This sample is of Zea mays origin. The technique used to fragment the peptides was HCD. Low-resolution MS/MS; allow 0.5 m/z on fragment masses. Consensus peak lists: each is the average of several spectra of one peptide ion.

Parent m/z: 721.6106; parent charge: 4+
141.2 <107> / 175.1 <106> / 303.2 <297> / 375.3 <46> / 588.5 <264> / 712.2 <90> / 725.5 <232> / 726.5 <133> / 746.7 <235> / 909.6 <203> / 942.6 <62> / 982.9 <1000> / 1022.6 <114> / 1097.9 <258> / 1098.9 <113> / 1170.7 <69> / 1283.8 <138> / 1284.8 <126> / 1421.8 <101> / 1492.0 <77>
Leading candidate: C[+57.0215]AAGGNSATEPYIVAHN[+0.9840]FLLAHATAVAR
Chance of being right: 75%
Could also be: C[+57.0215]AAGGN[+0.9840]SATEPYIVAHNFLLAHATAVAR 15%
The peaks do not settle the modification site.
Peak identities, taking the likeliest candidate: y1 (175.1), b3 (303.2), y6 (588.5), y7 (725.5), y7 iso1 (726.5), y14++ (746.7), y9 (909.6), y18++ (982.9), y10 (1022.6), y20++ (1097.9), y12 (1284.8), y13 (1421.8)